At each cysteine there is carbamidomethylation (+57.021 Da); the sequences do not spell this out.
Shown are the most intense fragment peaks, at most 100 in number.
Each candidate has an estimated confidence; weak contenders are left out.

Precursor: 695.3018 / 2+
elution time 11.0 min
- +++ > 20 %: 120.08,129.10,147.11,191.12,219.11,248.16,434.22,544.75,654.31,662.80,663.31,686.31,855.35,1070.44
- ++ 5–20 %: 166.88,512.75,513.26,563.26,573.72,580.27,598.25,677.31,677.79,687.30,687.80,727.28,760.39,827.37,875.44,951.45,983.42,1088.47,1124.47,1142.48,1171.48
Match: FATSQQESNSM[+31.9898]K 0.85 / other 0.15
Modifications: dioxidation on M11; Formula: C55H88N16O24S; Calculated mass: 1388.5878 Da; Mass error: +0.9 ppm; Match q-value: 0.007; Taxon: Caenorhabditis elegans; Neutral mass: 1388.589 Da
Labelled peaks: y1 147.11, y5 598.25, y7 855.35, y8 983.42, y9 1070.44, y10 1171.48, b2 219.11, b6 663.31, y1-H2O 129.10, a2 191.12, Imm-F 120.08

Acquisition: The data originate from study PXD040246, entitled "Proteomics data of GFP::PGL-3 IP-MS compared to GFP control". The sample was sourced from Caenorhabditis elegans. The sample: material: embryos; treatment: heat stress (26 °C); extract: GFP-Trap immunoprecipitation. The proteins underwent trypsin digestion. Peptides were fragmented with HCD and the spectra were recorded on Orbitrap Exploris 480.